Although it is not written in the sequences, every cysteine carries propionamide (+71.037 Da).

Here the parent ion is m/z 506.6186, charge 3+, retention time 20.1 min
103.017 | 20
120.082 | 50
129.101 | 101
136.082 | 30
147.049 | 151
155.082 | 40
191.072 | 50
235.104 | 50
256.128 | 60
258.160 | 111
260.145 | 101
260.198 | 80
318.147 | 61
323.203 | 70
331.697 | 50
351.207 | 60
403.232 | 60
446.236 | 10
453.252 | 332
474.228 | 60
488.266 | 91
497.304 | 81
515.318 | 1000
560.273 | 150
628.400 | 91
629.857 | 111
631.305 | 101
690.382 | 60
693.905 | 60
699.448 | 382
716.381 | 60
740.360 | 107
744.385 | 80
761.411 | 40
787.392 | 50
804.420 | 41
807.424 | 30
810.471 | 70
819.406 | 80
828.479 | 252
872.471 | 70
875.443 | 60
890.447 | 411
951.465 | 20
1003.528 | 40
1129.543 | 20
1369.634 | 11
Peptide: MKPGYLEALPGTLK
ID confidence: 99%
Mods: none | Molecular formula: C70H116N16O19S | Theoretical neutral mass: 1516.8323 Da | Error: +1.1 ppm | Intensity explained: 66% | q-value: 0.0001 | Protein: glutathione transferase (A0A8C4HZ74) | Protein's organism: Dicentrarchus labrax | Order taken from the database: P3-L6, P10-T12, L13-K14
Marked peaks: 260.198 -> y2; 515.318 -> y5; 258.160 -> y5^2; 628.400 -> y6; 699.448 -> y7; 828.479 -> y8; 629.857 -> y12^2; 693.905 -> y13^2; 260.145 -> b2; 819.406 -> b7; 890.447 -> b8; 1003.528 -> b9; 129.101 -> y1-H2O; 497.304 -> y5-H2O; 810.471 -> y8-H2O; 155.082 -> PG internal; 256.128 -> PGT internal; 318.147 -> PGY internal; 560.273 -> PGYLE internal; 631.305 -> PGYLEA internal

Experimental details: The specimen is from Dicentrarchus labrax. Myofibrillar (Tris/DTT/SDS) or sarcoplasmic (Tris) muscle extracts, acrylamide alkylation, short-GeLC in-gel trypsin digestion, C18 cleanup; nanoLC ChromXP C18 45 min gradient, TripleTOF 5600, IDA library of pooled mixture then SWATH per pool. Sample conditions: run type: pooled QC. enzyme=trypsin. Spectrometer: TripleTOF 5600.